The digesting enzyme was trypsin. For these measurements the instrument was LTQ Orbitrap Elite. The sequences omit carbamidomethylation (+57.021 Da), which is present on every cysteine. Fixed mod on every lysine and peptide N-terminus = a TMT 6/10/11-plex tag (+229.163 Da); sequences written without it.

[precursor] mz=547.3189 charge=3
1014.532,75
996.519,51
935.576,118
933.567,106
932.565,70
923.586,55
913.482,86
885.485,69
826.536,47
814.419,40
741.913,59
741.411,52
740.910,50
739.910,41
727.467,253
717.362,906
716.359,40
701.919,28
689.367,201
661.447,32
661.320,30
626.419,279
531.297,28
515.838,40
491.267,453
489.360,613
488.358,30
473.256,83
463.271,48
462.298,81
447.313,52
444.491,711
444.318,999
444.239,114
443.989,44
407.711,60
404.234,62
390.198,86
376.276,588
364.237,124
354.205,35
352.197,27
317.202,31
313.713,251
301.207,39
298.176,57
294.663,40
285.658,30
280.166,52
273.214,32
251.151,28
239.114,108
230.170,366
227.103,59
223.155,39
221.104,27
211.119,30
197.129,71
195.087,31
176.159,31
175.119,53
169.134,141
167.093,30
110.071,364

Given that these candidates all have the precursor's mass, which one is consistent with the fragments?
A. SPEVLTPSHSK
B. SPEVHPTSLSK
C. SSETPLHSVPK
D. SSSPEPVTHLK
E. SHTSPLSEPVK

Choose D, SSSPEPVTHLK. Matched fragment ions of the b and y series: 3 for A, 2 for B, 4 for C, 16 for D and 2 for E.

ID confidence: 0.99
Explained peaks: 110.071 = imm(H) | 169.134 = internal-PV-CO | 197.129 = internal-PV | 211.119 = internal-TH-CO | 221.104 = internal-TH-H2O | 223.155 = internal-HL-CO | 227.103 = internal-PE | 230.170 = whole tag | 239.114 = internal-TH | 251.151 = internal-HL | 280.166 = internal-PVT-H2O | 298.176 = internal-PVT | 313.713 = y3++ | 317.202 = b1 | 352.197 = internal-THL | 364.237 = y4++ | 376.276 = y1 | 404.234 = b2 | 462.298 = y6++ | 463.271 = a3 | 473.256 = b3-H2O | 489.360 = y2 | 491.267 = b3 | 626.419 = y3 | 689.367 = a5 | 717.362 = b5 | 727.467 = y4 | 814.419 = b6 | 826.536 = y5 | 885.485 = a7 | 913.482 = b7 | 923.586 = y6 | 996.519 = b8-H2O | 1014.532 = b8